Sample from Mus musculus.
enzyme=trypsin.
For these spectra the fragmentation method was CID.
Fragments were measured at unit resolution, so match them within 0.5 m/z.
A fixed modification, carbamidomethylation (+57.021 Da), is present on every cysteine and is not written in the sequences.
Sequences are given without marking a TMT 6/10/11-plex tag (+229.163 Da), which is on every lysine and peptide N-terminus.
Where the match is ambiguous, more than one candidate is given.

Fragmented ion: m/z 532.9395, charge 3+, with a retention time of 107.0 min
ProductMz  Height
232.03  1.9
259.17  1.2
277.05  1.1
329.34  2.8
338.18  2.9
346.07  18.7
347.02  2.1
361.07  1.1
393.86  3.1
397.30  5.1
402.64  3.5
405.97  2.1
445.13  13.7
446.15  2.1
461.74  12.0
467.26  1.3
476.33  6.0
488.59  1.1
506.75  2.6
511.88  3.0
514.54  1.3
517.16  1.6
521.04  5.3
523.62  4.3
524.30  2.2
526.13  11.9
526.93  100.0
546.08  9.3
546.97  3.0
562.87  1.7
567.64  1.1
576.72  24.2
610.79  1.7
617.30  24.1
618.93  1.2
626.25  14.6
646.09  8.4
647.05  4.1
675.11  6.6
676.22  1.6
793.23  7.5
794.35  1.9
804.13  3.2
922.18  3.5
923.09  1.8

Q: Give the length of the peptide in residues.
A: Its length is 11 residues.

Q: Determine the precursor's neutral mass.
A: From (m/z − 1.00728) × 3 we get 1595.797 Da.

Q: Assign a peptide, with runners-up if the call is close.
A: MWVFEETVNGR (confidence 0.99)

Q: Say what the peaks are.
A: 338.18 -> y6²⁺, 346.07 -> y3, 402.64 -> y7²⁺, 445.13 -> y4, 446.15 -> y4 iso1, 461.74 -> b5²⁺, 476.33 -> y8²⁺, 526.13 -> b6²⁺ or y9²⁺, 526.93 -> precursor-H2O³⁺, 546.08 -> y5, 576.72 -> b7²⁺, 617.30 -> b8-H2O²⁺, 626.25 -> b8²⁺, 646.09 -> b3, 647.05 -> b3 iso1, 675.11 -> y6, 676.22 -> y6 iso1, 793.23 -> b4, 794.35 -> b4 iso1, 804.13 -> y7, 922.18 -> b5, 923.09 -> b5 iso1